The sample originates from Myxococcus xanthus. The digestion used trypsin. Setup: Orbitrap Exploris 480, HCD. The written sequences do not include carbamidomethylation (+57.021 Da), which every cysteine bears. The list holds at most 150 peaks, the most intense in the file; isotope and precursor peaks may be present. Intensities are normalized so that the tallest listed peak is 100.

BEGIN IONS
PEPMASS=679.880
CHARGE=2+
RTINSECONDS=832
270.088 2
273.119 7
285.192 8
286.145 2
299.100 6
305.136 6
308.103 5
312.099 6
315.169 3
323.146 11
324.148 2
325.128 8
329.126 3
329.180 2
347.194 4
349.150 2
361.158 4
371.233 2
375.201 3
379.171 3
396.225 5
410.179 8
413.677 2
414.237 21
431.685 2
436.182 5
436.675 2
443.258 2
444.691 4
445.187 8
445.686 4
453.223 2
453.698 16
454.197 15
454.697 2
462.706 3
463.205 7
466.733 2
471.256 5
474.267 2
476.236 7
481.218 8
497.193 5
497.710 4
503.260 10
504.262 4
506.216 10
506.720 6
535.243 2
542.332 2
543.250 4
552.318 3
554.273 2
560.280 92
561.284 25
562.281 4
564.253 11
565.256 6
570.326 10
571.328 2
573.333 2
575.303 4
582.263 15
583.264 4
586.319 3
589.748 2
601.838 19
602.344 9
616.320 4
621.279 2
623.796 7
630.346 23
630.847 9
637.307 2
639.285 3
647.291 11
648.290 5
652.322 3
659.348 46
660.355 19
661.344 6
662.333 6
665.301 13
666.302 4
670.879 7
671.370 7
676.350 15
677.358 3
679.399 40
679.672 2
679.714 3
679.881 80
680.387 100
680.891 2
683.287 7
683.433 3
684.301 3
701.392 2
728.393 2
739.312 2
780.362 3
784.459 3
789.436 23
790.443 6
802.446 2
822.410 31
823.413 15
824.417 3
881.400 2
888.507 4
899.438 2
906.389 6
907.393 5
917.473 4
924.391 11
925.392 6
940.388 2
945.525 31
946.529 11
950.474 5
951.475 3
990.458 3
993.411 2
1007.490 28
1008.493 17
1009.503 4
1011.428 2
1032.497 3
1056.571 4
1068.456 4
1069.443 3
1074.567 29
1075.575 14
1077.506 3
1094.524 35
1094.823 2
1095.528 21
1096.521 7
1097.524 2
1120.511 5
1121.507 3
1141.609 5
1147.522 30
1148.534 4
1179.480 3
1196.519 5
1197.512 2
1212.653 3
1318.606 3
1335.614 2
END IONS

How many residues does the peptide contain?
13 amino acid residues.

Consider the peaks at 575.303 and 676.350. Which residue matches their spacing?
With a residue mass of 101.048, threonine (T) matches the gap of 101.047.

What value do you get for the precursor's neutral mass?
By the relation M = (m/z − 1.00728) × 2, M is 1357.745 Da.

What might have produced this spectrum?
VGKEGVITVEEAK (99%)

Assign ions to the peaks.
680.387,precursor(2+) M+1
679.881,precursor(2+)
945.525,y9
1074.567,y10
630.346,y12(2+)
789.436,y7
414.237,b4
601.838,y11(2+)
676.350,y6
1075.575,y10 M+1
946.529,y9 M+1
570.326,b6
630.847,y12(2+) M+1
602.344,y11(2+) M+1
285.192,b3
671.370,precursor-17(2+)
476.236,y4
670.879,precursor-18(2+)
790.443,y7 M+1
396.225,b4-18
1141.609,b11
471.256,b5
347.194,y3
575.303,y5
1056.571,y10-18
888.507,y8
677.358,y6 M+1
784.459,b8
1212.653,b12
552.318,b6-18
315.169,internal GKE
443.258,a5
680.891,precursor(2+) M+2
542.332,a6
571.328,b6 M+1
329.180,y3-18

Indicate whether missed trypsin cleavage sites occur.
Yes: after K3 (1 in all).

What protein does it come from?
Chaperonin GroEL 2 (groEL2, Q1D2S1), residues 168 to 180 (other genes whose proteins hold it: 1).

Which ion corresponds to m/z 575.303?
That peak, m/z 575.303, is y5: the last 5 residues (VEEAK), charge 1+.